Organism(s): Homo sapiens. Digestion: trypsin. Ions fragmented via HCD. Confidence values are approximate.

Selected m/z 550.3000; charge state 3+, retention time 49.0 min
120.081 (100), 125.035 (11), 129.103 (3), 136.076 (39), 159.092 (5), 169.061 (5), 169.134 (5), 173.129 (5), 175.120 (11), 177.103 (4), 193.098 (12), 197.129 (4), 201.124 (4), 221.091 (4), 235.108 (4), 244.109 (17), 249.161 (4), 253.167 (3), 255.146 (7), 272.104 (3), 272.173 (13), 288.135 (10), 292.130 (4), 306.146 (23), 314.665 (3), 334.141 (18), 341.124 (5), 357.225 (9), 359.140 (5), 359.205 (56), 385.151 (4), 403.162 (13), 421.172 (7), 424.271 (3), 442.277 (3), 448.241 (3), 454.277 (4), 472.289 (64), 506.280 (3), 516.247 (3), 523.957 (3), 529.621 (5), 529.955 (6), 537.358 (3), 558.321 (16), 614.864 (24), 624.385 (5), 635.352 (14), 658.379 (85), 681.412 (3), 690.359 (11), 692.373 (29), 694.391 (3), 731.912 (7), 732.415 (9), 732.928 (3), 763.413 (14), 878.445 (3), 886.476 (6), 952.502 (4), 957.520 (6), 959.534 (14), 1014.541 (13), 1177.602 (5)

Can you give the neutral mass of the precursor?
First m/z − 1.00728, then × 3: 1647.878 Da.

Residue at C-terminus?
Arginine [R].

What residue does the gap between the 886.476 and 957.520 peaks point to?
Gap: 71.044 | Match: alanine (A) | Residue mass: 71.037

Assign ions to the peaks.
175.120 [y_1+ +R], 272.173 [y_2+ +P], 359.205 [y_3+ +S], 472.289 [y_4+ +L], 635.352 [y_5+ +Y], 692.373 [y_6+ +G], 763.413 [y_7+ +A], 959.534 [y_9+ +PV], 558.321 [y_10++ +R], 658.379 [y_12++ +TV], 731.912 [y_13++ +F], 334.141 [b_3+ +[Acetyl]-SGF], 690.359 [b_6+ +TVR], 886.476 [b_8+ +PV], 957.520 [b_9+ +A], 1014.541 [b_10+ +G], 1177.602 [b_11+ +Y], 255.146 [y_2-NH3+], 454.277 [y_4-H2O+], 169.061 [b_2-H2O+], 516.247 [b_5-H2O+], 306.146 [a_3+], 169.134 [int. PV-CO], 173.129 [int. TV-CO], 193.098 [int. GY-CO], 197.129 [int. PV], 201.124 [int. TV], 221.091 [int. GY], 292.130 [int. AGY], 357.225 [int. TVR], 424.271 [int. RPVA], 120.081 [imm(F)], 136.076 [imm(Y)], 732.415 [y_13++ M+1]

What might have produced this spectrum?
[Acetyl]-SGFTVRPVAGYLSPR
How sure: 99%

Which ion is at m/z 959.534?
At m/z 959.534 the ion is y_9+, which denotes the last 9 residues (PVAGYLSPR), charge 1+.